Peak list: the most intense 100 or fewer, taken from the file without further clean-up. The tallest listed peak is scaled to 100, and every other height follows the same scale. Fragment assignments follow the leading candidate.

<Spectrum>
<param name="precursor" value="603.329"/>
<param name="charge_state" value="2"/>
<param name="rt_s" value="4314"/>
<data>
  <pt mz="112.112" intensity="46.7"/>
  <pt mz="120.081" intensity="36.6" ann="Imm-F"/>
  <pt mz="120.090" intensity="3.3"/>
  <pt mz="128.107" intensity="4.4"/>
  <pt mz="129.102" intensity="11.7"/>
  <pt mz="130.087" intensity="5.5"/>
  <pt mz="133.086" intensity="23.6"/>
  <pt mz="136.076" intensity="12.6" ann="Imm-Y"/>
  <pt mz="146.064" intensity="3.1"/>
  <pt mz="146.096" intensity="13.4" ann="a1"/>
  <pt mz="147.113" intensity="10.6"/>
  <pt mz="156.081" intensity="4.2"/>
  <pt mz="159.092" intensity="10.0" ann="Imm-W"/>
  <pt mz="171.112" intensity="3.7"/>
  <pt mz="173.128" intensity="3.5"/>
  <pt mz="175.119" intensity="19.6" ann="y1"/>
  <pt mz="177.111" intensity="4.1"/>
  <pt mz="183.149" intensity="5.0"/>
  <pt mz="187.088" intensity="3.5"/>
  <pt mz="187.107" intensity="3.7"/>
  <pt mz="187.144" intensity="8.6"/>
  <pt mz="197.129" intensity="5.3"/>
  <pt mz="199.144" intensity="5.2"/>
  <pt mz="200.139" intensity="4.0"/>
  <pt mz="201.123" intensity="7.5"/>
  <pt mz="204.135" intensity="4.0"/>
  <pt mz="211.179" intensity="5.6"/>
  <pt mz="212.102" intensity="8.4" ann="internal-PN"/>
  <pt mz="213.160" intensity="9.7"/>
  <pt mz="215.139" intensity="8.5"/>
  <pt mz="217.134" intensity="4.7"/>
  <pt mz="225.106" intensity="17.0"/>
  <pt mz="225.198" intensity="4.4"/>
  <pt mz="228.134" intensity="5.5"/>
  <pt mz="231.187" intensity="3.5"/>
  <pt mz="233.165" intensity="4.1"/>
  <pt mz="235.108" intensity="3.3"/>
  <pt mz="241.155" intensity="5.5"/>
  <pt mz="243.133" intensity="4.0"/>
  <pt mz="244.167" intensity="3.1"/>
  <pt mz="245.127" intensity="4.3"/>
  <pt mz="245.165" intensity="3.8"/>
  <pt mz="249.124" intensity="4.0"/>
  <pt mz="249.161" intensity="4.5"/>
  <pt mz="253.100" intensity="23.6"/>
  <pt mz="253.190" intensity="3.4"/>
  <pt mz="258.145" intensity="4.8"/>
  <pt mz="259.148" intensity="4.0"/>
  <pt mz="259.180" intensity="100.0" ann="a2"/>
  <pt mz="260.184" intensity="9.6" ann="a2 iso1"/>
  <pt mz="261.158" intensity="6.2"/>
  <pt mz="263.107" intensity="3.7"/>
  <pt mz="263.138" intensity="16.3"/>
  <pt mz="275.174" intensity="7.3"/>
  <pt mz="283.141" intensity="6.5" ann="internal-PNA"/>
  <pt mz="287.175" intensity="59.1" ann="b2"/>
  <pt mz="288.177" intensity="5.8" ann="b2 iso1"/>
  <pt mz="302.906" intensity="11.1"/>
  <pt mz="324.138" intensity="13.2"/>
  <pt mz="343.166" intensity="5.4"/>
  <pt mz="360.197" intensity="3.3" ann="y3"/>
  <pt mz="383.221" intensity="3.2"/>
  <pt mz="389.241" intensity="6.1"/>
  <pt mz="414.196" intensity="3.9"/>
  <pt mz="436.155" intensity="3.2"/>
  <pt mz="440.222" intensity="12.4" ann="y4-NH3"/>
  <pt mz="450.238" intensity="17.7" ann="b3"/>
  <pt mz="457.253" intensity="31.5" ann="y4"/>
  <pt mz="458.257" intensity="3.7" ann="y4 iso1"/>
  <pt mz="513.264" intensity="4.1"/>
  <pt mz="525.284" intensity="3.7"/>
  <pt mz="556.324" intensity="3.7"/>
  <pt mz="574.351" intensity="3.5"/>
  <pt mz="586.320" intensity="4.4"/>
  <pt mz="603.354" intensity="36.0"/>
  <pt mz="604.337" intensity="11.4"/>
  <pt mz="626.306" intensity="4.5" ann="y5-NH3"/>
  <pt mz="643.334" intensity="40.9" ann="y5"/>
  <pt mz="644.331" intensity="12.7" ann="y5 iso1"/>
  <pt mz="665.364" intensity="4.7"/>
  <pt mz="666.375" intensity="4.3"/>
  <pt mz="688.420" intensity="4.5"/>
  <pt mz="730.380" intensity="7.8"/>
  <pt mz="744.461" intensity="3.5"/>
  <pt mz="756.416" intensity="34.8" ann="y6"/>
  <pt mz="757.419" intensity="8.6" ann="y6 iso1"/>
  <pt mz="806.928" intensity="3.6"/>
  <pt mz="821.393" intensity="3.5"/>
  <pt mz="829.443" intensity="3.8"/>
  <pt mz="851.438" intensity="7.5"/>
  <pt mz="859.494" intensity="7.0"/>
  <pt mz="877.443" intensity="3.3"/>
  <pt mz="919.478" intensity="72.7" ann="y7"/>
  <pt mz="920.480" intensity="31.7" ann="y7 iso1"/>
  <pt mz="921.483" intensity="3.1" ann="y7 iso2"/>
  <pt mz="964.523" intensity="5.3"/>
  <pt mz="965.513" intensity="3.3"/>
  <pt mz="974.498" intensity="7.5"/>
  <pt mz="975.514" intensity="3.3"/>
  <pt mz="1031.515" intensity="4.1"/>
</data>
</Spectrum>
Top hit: [Delta:H(2)C(2)]-FLYIWPNAR
P(correct): 80%
Close rivals: other [20%]
Measured neutral mass: 1204.643 Da

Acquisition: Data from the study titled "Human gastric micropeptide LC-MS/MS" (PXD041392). The sample was obtained from Homo sapiens. The sample: extract: 3-10 kDa ultrafiltration fraction. Peptides were generated by digestion with trypsin. Fragmentation by HCD; spectra measured on Orbitrap Fusion Lumos.